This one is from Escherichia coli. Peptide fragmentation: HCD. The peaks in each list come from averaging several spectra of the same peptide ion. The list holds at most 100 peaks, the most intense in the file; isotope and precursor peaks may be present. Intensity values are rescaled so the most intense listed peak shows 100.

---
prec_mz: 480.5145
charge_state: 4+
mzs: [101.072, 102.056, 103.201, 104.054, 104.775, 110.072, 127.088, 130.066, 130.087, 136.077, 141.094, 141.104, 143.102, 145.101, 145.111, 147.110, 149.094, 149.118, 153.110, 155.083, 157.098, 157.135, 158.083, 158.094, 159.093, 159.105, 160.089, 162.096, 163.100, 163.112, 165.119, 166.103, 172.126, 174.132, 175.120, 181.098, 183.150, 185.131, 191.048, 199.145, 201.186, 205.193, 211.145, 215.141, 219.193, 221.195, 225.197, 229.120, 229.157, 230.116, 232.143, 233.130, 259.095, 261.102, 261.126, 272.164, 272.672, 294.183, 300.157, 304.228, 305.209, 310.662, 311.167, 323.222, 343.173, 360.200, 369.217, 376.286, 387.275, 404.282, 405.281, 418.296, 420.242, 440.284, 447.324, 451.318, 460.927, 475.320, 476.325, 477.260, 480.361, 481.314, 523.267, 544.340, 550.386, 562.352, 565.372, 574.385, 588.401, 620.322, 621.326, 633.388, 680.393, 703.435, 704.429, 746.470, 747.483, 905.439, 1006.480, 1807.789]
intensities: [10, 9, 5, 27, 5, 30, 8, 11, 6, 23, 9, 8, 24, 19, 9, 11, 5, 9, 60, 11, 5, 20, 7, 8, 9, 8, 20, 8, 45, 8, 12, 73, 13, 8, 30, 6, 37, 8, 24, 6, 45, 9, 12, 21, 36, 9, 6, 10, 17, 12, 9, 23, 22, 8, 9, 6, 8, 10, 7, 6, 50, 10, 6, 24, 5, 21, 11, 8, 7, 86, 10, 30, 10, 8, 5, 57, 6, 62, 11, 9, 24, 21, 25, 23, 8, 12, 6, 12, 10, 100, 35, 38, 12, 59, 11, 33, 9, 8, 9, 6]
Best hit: [+304.2054]-VALDPLTGPMPYQGR [confident, 99%]
Chemical formula: C79[13C]7H139N22[15N]O24S; Share of listed intensity explained: 36%; Source protein: Succinate--CoA ligase [ADP-forming] subunit beta (sucC, P0A836); Location: 147-161
Labelled peaks: {"101.072": "immonium Q", "104.054": "immonium M", "136.077": "immonium Y", "158.094": "y1-NH3", "175.120": "y1", "232.143": "y2", "272.164": "int LTG", "300.157": "int ALD", "305.209": "intact tag", "310.662": "y5^2+", "311.167": "y5^2+ isotope", "343.173": "y3-NH3", "360.200": "y3", "369.217": "int PLTG", "376.286": "a1", "404.282": "b1", "405.281": "b1 isotope", "447.324": "a2", "475.320": "b2", "476.325": "b2 isotope", "523.267": "y4", "588.401": "b3", "620.322": "y5", "621.326": "y5 isotope", "703.435": "b4", "704.429": "b4 isotope", "905.439": "y8", "1006.480": "y9"}